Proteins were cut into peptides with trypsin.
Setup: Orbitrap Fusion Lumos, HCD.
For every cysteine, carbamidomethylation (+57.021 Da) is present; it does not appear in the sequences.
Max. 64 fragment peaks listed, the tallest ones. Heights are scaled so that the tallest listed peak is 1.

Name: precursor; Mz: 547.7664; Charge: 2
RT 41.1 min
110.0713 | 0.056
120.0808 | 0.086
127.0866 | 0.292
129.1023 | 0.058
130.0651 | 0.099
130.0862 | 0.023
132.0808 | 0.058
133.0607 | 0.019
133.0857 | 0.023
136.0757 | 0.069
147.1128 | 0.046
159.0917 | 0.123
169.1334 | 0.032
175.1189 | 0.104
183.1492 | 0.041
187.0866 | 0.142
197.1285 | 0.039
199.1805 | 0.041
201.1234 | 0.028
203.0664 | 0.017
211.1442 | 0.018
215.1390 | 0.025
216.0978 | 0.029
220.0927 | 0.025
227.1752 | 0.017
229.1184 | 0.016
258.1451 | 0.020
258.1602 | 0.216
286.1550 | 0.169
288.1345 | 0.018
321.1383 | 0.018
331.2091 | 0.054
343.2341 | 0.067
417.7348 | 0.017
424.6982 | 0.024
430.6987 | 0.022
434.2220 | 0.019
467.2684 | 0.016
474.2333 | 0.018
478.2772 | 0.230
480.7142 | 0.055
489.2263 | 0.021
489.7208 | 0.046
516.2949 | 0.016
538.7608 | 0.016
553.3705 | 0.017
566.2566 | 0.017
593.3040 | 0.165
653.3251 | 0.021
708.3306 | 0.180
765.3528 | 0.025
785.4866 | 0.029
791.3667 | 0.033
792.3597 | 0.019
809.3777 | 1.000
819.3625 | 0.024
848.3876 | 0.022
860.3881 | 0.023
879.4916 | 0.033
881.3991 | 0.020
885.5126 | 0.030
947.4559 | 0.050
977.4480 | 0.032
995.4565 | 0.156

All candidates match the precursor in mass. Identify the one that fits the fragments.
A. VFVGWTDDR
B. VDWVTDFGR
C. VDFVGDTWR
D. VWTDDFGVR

Candidate D. Matched b and y ions stand at 4 for A, 2 for B, 2 for C and 8 for D.

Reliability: very high
Interpreted peaks: 175.1189 (y1), 331.2091 (y3), 478.2772 (y4), 593.3040 (y5), 708.3306 (y6), 809.3777 (y7), 995.4565 (y8), 286.1550 (b2), 791.3667 (y7-H2O), 792.3597 (y7-NH3), 977.4480 (y8-H2O), 489.2263 (y8-H2O++), 489.7208 (y8-NH3++), 258.1602 (a2), 538.7608 (precursor-H2O++), 288.1345 (WT internal), 120.0808 (immonium F), 159.0917 (immonium W)